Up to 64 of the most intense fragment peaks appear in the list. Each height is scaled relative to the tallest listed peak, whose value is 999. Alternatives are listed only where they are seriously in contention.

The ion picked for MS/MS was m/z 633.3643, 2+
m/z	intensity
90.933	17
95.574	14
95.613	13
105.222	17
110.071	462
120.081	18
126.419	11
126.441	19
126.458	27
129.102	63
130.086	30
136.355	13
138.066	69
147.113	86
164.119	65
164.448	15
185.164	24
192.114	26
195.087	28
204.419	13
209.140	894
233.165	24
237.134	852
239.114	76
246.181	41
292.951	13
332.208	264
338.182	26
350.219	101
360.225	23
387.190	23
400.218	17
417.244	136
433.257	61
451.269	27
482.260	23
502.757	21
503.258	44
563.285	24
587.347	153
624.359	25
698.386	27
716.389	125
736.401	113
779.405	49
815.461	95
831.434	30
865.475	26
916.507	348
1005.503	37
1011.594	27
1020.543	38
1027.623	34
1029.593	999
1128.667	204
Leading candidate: HVITVEGIGNVK
Estimated confidence: almost certain, 99%
PTMs: none; Chemical formula: C56H96N16O17; Calculated mass: 1264.7139 Da; Precursor mass error: +0.1 ppm; Bond coverage: 11 of 11; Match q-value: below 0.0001; Protein: xanthine dehydrogenase (SMACR_04084, A0A8S8ZLZ7); Location: 109-120; Precursor neutral mass: 1264.714 Da
Labelled peaks:
H immonium	110.071
y(1)-H2O	129.102
y(1)-NH3	130.086
y(1)	147.113
a(2)	209.140
b(2)	237.134
y(2)	246.181
b(3)-H2O	332.208
b(3)	350.219
y(3)	360.225
internal TVEG	387.190
y(4)-NH3	400.218
y(4)	417.244
b(4)-H2O	433.257
b(4)	451.269
y(6)	587.347
precursor-H2O²⁺	624.359
y(7)-H2O	698.386
y(7)	716.389
b(7)	736.401
y(8)	815.461
y(9)	916.507
y(10)-H2O	1011.594
b(10)	1020.543
y(10)	1029.593
y(11)	1128.667

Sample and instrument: Sample source (organism): Sordaria macrospora. Sample conditions: strain: R19027 (wild type); genotype: wild type; genome: PRJNA391581; material: mycelium; time: 7 days; medium: BMM liquid medium; method: trypsin digestion, pH 8. The enzyme used for digestion was trypsin.